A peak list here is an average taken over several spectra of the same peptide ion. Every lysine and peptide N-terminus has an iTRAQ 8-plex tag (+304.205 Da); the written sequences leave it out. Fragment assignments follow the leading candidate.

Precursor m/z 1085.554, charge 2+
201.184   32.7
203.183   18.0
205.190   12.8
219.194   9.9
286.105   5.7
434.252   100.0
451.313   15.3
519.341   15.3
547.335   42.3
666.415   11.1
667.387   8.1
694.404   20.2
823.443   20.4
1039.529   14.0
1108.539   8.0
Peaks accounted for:
m/z 451.313: y1
m/z 667.387: y3
m/z 434.252: b1
m/z 547.335: b2
m/z 694.404: b3
m/z 823.443: b4
m/z 1108.539: b7-H2O
m/z 519.341: a2
Putative IDs:
- ELFETDSVYDSEK 0.99
Mods: only the fixed ones; Chemical formula: C82[13C]14H148N20[15N]2O34; Theoretical neutral mass: 2169.0939 Da; Intensity explained: 69%; Taxon: Arabidopsis thaliana

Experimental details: The sample derives from Arabidopsis thaliana. Precursor fragmentation: HCD.